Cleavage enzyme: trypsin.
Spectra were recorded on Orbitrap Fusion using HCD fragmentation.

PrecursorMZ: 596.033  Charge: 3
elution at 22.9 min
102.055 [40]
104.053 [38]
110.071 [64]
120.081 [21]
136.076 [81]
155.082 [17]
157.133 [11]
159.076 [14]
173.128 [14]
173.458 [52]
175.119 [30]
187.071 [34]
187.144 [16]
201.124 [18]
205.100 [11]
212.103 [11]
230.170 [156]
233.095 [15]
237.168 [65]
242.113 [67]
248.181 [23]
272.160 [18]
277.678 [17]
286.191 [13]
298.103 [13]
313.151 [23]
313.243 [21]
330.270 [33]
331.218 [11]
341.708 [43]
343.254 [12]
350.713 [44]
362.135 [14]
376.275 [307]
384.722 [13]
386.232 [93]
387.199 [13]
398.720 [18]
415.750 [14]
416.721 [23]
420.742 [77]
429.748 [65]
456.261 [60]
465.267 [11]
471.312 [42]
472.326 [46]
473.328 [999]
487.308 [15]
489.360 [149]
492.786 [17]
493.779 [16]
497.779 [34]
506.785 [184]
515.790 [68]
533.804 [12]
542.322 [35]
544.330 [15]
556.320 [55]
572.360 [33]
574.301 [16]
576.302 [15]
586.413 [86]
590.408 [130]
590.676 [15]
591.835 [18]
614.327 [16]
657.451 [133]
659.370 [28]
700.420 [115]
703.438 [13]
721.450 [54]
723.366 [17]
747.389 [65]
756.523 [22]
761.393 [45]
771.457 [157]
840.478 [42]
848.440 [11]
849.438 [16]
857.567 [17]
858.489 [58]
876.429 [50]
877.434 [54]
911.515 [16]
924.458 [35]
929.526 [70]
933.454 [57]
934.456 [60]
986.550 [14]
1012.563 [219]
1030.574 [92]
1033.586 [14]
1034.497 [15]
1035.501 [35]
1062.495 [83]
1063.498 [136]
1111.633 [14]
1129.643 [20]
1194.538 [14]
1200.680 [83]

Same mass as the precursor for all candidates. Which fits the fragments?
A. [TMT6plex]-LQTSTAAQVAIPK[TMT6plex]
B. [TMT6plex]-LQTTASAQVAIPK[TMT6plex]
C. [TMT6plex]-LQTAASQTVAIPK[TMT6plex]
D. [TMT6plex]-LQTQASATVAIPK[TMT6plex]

D, i.e. [TMT6plex]-LQTQASATVAIPK[TMT6plex]. Matched ions (b and y): 12 for A, 12 for B, 14 for C and 17 for D.

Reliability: 0.99
Interpreted peaks: 376.275 y1 | 473.328 y2 | 237.168 y2²⁺ | 586.413 y3 | 657.451 y4 | 756.523 y5 | 857.567 y6 | 343.254 b1 | 471.312 b2 | 572.360 b3 | 700.420 b4 | 771.457 b5 | 858.489 b6 | 929.526 b7 | 1030.574 b8 | 1129.643 b9 | 1200.680 b10 | 840.478 b6-H2O | 911.515 b7-H2O | 1012.563 b8-H2O | 1111.633 b9-H2O | 159.076 internal AS | 173.128 internal TV-CO | 201.124 internal TV | 272.160 internal ATV | 230.170 intact tag